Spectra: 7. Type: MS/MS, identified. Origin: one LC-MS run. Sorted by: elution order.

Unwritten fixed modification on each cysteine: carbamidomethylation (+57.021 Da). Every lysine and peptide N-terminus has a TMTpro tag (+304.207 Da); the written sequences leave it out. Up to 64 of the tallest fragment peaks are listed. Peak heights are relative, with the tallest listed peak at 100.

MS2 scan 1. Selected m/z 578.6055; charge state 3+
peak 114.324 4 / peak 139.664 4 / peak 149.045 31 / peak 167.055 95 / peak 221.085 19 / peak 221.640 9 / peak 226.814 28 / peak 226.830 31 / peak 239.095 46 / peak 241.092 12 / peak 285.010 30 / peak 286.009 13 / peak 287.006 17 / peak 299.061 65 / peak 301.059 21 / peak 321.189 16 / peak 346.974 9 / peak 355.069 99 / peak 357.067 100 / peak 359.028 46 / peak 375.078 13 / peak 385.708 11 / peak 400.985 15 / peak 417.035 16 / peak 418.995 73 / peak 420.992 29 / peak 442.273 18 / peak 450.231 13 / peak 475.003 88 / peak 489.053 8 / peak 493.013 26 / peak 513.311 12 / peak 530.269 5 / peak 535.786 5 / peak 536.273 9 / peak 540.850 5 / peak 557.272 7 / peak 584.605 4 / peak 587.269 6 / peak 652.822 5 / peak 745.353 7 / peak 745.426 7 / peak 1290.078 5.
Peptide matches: {"HAQEEM[+15.9949]THM[+15.9949]QR": "high, 90%"}
Calculated mass: 1732.7946 Da
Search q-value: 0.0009
Measured neutral mass: 1732.795 Da
What each peak is:
442.273 → b(1)
321.189 → b(3)²⁺
450.231 → b(5)²⁺
513.311 → b(2)
385.708 → b(4)²⁺
221.640 → b(1)²⁺
557.272 → prec-CH4SO³⁺
587.269 → y(4)

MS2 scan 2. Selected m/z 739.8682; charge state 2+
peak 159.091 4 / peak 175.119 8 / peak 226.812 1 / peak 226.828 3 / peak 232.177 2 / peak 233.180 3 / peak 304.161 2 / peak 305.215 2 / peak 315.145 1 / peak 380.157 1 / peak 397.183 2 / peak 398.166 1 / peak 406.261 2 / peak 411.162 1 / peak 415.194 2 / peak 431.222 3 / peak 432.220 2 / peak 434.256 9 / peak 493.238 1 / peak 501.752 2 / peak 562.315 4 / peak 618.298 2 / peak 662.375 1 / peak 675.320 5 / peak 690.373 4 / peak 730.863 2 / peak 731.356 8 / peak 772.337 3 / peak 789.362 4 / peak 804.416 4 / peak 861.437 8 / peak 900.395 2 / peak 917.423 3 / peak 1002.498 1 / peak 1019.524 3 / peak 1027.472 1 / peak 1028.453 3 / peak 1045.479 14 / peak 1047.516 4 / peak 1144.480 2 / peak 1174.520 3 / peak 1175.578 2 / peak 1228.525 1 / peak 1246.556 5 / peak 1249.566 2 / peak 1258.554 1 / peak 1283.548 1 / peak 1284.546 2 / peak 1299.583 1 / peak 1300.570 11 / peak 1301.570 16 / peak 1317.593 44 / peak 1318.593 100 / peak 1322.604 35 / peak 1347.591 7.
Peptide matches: {"EQQNGWQER": "very high, 99%"}
Calculated mass: 1477.7234 Da
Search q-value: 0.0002
Measured neutral mass: 1477.722 Da
What each peak is:
1045.479 → y(8)
434.256 → b(1)
175.119 → y(1)
731.356 → prec-NH3²⁺
861.437 → b(5)
675.320 → y(5)
690.373 → b(3)
804.416 → b(4)
562.315 → b(2)
789.362 → y(6)
1047.516 → b(6)
159.091 → immonium W
1028.453 → y(8)-NH3
1019.524 → a(6)
917.423 → y(7)
772.337 → y(6)-NH3
730.863 → prec-H2O²⁺
406.261 → a(1)
1175.578 → b(7)
415.194 → y(3)-NH3
304.161 → y(2)
618.298 → y(4)
432.220 → y(3)
900.395 → y(7)-NH3
305.215 → cleaved tag
1027.472 → y(8)-H2O
662.375 → a(3)

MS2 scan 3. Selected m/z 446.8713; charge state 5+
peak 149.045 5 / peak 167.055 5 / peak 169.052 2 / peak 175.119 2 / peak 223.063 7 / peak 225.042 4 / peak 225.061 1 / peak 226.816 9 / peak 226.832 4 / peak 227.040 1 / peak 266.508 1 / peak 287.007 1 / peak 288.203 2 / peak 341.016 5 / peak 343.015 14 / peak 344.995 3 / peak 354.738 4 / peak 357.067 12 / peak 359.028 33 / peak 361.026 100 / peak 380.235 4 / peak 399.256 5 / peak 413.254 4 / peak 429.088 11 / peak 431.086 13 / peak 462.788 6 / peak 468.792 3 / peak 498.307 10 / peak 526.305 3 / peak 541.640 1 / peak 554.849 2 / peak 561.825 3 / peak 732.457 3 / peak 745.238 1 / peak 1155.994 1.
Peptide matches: {"RHNIVAIADIDTRK": "high, 90%"}
Calculated mass: 2229.3203 Da
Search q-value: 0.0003
Measured neutral mass: 2229.320 Da
What each peak is:
498.307 → b(6)²⁺
462.788 → b(5)²⁺
354.738 → y(3)²⁺
413.254 → b(4)²⁺
561.825 → y(7)²⁺
468.792 → y(5)²⁺
526.305 → y(6)²⁺
554.849 → b(7)²⁺

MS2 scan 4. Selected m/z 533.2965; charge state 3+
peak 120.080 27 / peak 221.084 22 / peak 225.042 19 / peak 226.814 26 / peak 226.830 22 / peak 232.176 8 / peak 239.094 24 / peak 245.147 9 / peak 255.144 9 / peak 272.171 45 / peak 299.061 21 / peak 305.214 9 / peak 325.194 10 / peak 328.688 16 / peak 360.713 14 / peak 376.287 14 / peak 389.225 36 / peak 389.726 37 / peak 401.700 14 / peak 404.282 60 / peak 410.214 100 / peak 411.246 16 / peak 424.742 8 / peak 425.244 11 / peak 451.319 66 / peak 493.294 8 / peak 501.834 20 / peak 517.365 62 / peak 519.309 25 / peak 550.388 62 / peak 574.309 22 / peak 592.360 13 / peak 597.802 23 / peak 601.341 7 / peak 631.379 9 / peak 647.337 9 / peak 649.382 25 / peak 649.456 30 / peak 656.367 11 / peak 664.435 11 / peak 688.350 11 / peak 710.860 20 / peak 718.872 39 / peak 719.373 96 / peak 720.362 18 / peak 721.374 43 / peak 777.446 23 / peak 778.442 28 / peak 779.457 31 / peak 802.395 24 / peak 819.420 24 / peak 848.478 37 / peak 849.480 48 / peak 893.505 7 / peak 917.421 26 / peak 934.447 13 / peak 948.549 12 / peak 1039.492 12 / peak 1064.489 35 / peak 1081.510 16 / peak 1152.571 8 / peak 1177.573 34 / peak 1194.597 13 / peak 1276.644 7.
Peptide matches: {"VIFDNNYRPR": "very high, 99%"}
Calculated mass: 1596.8697 Da
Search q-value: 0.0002
Measured neutral mass: 1596.868 Da
What each peak is:
410.214 → y(6)²⁺
517.365 → b(2)
404.282 → b(1)
272.171 → y(2)
1064.489 → y(8)-NH3
1177.573 → y(9)-NH3
779.457 → b(4)
120.080 → immonium F
917.421 → y(7)-NH3
802.395 → y(6)-NH3
819.420 → y(6)
597.802 → y(9)²⁺
574.309 → y(4)-NH3
411.246 → y(3)-NH3
1081.510 → y(8)
376.287 → a(1)
401.700 → y(6)-NH3²⁺
934.447 → y(7)
1194.597 → y(9)
688.350 → y(5)-NH3
664.435 → b(3)
305.214 → cleaved tag
255.144 → y(2)-NH3
893.505 → b(5)

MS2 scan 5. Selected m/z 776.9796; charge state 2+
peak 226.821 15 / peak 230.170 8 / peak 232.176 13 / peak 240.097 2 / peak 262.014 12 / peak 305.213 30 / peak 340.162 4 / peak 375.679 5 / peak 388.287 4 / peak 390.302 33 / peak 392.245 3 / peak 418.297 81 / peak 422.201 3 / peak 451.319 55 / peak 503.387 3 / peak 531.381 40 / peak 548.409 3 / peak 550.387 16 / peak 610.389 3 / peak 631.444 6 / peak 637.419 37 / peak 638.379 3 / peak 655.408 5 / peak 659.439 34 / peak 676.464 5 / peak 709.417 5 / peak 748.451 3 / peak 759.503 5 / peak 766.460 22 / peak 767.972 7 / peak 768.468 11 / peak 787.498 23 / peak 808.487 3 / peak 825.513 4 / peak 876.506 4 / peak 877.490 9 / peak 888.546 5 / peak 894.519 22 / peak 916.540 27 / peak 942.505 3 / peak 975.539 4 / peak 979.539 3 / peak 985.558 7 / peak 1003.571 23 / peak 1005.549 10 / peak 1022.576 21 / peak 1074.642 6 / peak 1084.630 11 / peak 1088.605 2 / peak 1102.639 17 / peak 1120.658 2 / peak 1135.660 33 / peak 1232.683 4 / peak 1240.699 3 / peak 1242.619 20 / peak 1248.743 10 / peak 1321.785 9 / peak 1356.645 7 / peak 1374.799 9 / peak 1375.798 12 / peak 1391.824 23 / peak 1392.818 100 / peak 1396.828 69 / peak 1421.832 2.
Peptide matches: {"ILQQESVK": "very high, 99%"}
Calculated mass: 1551.9481 Da
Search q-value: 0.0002
Measured neutral mass: 1551.945 Da
What each peak is:
418.297 → b(1)
451.319 → y(1)
531.381 → b(2)
637.419 → y(3)
659.439 → b(3)
1135.660 → y(7)
390.302 → a(1)
305.213 → cleaved tag
916.540 → b(5)
1003.571 → b(6)
787.498 → b(4)
894.519 → y(5)
766.460 → y(4)
1022.576 → y(6)
1102.639 → b(7)
550.387 → y(2)
1084.630 → b(7)-H2O
768.468 → prec-NH3²⁺
1005.549 → y(6)-NH3
877.490 → y(5)-NH3
985.558 → b(6)-H2O
767.972 → prec-H2O²⁺
1074.642 → a(7)
631.444 → a(3)
888.546 → a(5)
759.503 → a(4)
876.506 → y(5)-H2O
748.451 → y(4)-H2O
503.387 → a(2)

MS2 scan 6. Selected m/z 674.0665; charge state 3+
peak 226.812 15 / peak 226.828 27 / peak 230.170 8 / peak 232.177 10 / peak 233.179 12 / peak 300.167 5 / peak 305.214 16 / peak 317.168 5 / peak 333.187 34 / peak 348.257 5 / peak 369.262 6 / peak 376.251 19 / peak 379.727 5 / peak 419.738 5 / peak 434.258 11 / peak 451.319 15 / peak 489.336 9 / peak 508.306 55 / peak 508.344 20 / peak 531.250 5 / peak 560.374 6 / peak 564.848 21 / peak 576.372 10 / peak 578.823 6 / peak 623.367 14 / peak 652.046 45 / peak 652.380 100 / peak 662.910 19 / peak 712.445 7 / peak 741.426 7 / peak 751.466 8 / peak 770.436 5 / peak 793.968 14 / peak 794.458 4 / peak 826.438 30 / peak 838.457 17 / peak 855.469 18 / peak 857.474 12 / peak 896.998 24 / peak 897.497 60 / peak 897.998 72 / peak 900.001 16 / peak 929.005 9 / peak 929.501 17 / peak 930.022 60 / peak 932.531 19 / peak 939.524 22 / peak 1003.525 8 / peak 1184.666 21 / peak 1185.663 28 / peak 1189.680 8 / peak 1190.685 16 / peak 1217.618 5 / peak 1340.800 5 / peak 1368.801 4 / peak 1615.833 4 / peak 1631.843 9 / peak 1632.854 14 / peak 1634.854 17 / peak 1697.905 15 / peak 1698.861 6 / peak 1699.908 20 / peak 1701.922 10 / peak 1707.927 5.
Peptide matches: {"EPARPMVAIVGGSK": "high, 90%"}
Calculated mass: 2019.1796 Da
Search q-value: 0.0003
Measured neutral mass: 2019.178 Da
What each peak is:
305.214 → cleaved tag
451.319 → y(1)
623.367 → y(10)-NH3²⁺
793.968 → y(13)²⁺
434.258 → b(1)
751.466 → y(5)
741.426 → b(4)-NH3
578.823 → b(8)²⁺
379.727 → b(4)²⁺
419.738 → b(5)-NH3²⁺
1340.800 → a(10)
1368.801 → b(10)

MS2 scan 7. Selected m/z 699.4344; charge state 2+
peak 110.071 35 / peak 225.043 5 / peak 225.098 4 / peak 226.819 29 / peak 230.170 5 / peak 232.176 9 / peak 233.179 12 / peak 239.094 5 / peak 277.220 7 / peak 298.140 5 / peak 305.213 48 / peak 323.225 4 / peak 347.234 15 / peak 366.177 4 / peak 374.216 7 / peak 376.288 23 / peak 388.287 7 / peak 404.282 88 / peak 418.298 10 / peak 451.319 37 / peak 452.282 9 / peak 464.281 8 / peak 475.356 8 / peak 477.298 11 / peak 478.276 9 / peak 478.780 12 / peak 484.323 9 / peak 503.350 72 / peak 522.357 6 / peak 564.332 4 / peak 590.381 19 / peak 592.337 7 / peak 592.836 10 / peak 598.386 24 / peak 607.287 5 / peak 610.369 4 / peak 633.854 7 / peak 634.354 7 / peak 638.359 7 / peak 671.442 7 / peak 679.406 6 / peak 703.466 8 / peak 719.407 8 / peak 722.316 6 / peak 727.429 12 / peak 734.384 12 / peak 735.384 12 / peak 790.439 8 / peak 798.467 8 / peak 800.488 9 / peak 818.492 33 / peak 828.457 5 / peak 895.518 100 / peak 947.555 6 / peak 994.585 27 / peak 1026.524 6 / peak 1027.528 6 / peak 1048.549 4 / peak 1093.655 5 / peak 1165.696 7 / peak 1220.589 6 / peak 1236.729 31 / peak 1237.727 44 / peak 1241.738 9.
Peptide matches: {"VVPAEFK": "very high, 99%"}
Calculated mass: 1396.8575 Da
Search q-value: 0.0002
Measured neutral mass: 1396.854 Da
What each peak is:
895.518 → y(5)
404.282 → b(1)
503.350 → b(2)
305.213 → cleaved tag
451.319 → y(1)
994.585 → y(6)
598.386 → y(2)
376.288 → a(1)
727.429 → y(3)
800.488 → b(5)
798.467 → y(4)
475.356 → a(2)
671.442 → b(4)
947.555 → b(6)
298.140 → internal PAE

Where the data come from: Proteolysis: trypsin. Acquired on Orbitrap Fusion Lumos.